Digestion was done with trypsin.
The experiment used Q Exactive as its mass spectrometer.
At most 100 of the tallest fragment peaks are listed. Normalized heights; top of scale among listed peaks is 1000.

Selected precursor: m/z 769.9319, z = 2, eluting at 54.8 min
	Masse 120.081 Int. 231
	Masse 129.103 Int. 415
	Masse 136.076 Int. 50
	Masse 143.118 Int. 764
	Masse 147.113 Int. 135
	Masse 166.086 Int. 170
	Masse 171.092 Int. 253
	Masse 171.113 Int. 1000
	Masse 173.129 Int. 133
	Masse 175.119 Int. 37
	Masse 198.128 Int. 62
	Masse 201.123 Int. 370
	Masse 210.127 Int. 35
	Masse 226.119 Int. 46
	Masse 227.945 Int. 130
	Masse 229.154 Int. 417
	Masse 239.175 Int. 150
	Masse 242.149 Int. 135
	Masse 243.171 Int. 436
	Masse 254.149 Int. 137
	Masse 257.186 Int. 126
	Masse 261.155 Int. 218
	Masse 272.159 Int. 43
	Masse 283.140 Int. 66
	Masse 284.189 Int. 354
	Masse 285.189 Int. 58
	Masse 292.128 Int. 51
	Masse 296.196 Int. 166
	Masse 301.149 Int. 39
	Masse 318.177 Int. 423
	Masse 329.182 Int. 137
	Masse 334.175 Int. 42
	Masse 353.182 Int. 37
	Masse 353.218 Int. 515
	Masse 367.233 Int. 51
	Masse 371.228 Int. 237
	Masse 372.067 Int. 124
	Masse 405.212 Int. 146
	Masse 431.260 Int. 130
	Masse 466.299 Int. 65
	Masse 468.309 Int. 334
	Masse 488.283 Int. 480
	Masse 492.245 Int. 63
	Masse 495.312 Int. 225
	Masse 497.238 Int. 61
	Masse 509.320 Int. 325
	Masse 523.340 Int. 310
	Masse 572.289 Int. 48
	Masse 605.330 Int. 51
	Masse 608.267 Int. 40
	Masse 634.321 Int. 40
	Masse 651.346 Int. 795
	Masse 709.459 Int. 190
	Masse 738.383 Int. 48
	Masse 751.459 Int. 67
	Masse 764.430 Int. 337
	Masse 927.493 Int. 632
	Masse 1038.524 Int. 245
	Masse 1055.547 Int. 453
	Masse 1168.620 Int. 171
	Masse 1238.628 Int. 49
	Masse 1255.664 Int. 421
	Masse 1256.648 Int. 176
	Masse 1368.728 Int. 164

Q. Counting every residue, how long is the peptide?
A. Length: 14 residues.

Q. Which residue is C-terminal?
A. K = lysine.

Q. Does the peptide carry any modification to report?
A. Negative.

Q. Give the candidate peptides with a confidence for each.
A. AVISLQYIYGIGNK (0.99)

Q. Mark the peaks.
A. 129.103 = y1-H2O, 136.076 = immonium Y, 143.118 = a2, 147.113 = y1, 171.113 = b2, 173.129 = internal IS-CO, 201.123 = internal IS, 242.149 = internal LQ, 261.155 = y2, 292.128 = internal QY, 301.149 = y3-NH3, 318.177 = y3, 329.182 = internal SLQ, 334.175 = internal IYG, 353.218 = b4-H2O, 371.228 = b4, 405.212 = internal LQY, 431.260 = y4, 466.299 = b5-H2O, 488.283 = y5, 492.245 = internal SLQY, 497.238 = internal YIYG, 634.321 = y6-NH3, 651.346 = y6, 764.430 = y7, 927.493 = y8, 1038.524 = y9-NH3, 1055.547 = y9, 1255.664 = y11

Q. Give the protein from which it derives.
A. Small ribosomal subunit protein uS13 (rpsM, Q1D751), residues 15 to 28.